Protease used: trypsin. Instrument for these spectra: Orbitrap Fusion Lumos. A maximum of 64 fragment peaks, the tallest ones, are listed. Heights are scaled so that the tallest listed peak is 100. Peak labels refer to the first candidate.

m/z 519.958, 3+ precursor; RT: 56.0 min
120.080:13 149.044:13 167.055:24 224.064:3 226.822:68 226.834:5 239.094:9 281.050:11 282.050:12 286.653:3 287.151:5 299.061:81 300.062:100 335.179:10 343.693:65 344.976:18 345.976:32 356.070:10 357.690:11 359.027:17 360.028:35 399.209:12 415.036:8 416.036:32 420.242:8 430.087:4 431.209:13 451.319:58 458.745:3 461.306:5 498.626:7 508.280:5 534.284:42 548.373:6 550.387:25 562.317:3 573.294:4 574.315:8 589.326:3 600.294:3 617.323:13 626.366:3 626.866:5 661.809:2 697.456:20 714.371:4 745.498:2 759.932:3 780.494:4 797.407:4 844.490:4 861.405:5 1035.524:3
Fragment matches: 451.319: y1 | 550.387: y2 | 697.456: y3 | 844.490: y4 | 420.242: b1 | 534.284: b2 | 617.323: b3 | 714.371: b4 | 861.405: b5 | 780.494: y4-CH4SO | 600.294: b3-NH3 | 797.407: b5-CH4SO | 589.326: a3 | 498.626: precursor-CH4SO³⁺ | 120.080: Imm-F
Best match: (tmtpro)-DNT(-h2o)PM(ox)FVK(tmtpro)
P(correct): 90%
Chemical formula: C58[13C]14H114N12[15N]4O19S; Theoretical neutral mass: 1556.8518 Da; Explained intensity: 25%; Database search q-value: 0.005; Order not fixed by the main ion series: none